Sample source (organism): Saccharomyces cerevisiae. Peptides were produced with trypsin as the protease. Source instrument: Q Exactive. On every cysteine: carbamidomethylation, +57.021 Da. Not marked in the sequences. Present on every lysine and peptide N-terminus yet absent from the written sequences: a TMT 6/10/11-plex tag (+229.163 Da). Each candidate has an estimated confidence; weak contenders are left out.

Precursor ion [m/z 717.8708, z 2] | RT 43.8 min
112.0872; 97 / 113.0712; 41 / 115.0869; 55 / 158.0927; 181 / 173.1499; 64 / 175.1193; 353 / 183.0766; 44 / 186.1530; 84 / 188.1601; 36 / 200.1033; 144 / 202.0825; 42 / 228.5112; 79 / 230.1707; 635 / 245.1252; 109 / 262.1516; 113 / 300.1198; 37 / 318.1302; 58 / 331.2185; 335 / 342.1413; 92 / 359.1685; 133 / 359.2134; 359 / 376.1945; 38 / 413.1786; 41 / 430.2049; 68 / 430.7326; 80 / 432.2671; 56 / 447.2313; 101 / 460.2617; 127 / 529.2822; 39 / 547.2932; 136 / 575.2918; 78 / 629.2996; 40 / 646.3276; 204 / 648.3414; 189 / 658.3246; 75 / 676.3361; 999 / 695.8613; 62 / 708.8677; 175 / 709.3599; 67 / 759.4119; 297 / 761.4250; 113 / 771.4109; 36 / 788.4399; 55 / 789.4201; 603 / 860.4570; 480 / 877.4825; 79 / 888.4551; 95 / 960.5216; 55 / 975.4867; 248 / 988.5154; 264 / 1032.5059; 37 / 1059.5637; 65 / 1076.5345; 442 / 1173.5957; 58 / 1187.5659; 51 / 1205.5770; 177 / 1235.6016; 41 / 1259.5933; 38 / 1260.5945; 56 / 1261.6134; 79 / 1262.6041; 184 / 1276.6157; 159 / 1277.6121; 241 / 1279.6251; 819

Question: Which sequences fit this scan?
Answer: ETSEIAQANSR
Assignment confidence: 99%
Other candidates: none

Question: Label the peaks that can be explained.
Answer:
- Imm-R-NH3, 112.0872
- y1-NH3, 158.0927
- y1, 175.1193
- int(AQ), 200.1033
- int(NS), 202.0825
- tag ion, 230.1707
- y2-NH3, 245.1252
- y2, 262.1516
- int(TSE-H2O), 300.1198
- int(TSE), 318.1302
- a1, 331.2185
- y3-NH3, 359.1685
- b1, 359.2134
- y3, 376.1945
- y4-NH3, 430.2049
- a2, 432.2671
- y4, 447.2313
- b2, 460.2617
- b3-H2O, 529.2822
- b3, 547.2932
- y5, 575.2918
- y6-NH3, 629.2996
- y6, 646.3276
- a4, 648.3414
- b4-H2O, 658.3246
- b4, 676.3361
- precursor-H2O^2, 708.8677
- precursor-NH3^2, 709.3599
- y7, 759.4119
- a5, 761.4250
- b5-H2O, 771.4109
- b5, 789.4201
- b6, 860.4570
- y8, 888.4551
- a7, 960.5216
- y9, 975.4867
- b7, 988.5154
- y10, 1076.5345
- b9, 1173.5957

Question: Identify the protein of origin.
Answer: Large ribosomal subunit protein eL19A (RPL19A, P0CX82), residues 28 to 38.

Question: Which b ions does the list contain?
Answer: b1, b2, b3, b4, b5, b6, b7 and b9.

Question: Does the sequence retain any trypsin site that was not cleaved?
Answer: None were missed.

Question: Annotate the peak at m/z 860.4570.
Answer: The peak at m/z 860.4570 is assigned to b6, which represents the first 6 residues (ETSEIA), charge 1+.